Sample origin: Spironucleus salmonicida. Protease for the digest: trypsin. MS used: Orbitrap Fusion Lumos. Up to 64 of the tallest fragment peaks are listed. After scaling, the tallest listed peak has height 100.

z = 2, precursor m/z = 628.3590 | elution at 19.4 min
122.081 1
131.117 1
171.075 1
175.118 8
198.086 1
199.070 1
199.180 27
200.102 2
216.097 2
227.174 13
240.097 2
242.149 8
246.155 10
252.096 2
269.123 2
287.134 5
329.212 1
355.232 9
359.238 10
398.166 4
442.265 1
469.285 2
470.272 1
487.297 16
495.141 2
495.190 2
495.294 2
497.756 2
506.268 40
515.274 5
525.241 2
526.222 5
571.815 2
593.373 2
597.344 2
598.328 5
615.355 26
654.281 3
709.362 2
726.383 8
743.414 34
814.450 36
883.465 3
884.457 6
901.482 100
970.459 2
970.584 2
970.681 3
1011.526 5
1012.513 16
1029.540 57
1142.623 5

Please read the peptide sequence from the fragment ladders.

The precursor at m/z 628.3590 with charge 2+ has a neutral mass of 1254.703 Da.

Beginning at water plus a proton (19.018), read the y ions from the C-terminus:
y1 175.118: +156.100 = R
y2 246.155: +71.037 = A
y3 359.238: +113.083 = L/I
y4 487.297: +128.059 = Q
y5 615.355: +128.058 = Q
y6 743.414: +128.059 = Q
y7 814.450: +71.036 = A
y8 901.482: +87.032 = S
y9 1029.540: +128.058 = Q
y10 1142.623: +113.083 = L/I
The gap from the last y ion to the whole peptide (MH+) is 113.09, which corresponds to L/I

b ladder, starting at 1.007 for a proton, read from the N-terminus:
b2 227.174: +226.167 = a gap consistent with L/I + L/I
b3 355.232: +128.058 = Q
b4 442.265: +87.033 = S

The spectrum matches LLQSAQQQLAR, whose calculated mass is 1254.704 Da. The steps do not tell L from I, so the letters chosen there are not shown by the ladders.

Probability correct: 0.99
Explained peaks:
175.118: y1
246.155: y2
359.238: y3
487.297: y4
615.355: y5
743.414: y6
814.450: y7
901.482: y8
1029.540: y9
515.274: y9^2
1142.623: y10
571.815: y10^2
227.174: b2
355.232: b3
442.265: b4
469.285: y4-H2O
470.272: y4-NH3
598.328: y5-NH3
726.383: y6-NH3
883.465: y8-H2O
884.457: y8-NH3
1011.526: y9-H2O
1012.513: y9-NH3
506.268: y9-H2O^2
495.294: b5-H2O
199.180: a2
198.086: int(QS-H2O)
200.102: int(AQ)
216.097: int(QS)
242.149: int(LQ)
269.123: int(QSA-H2O)
287.134: int(QSA)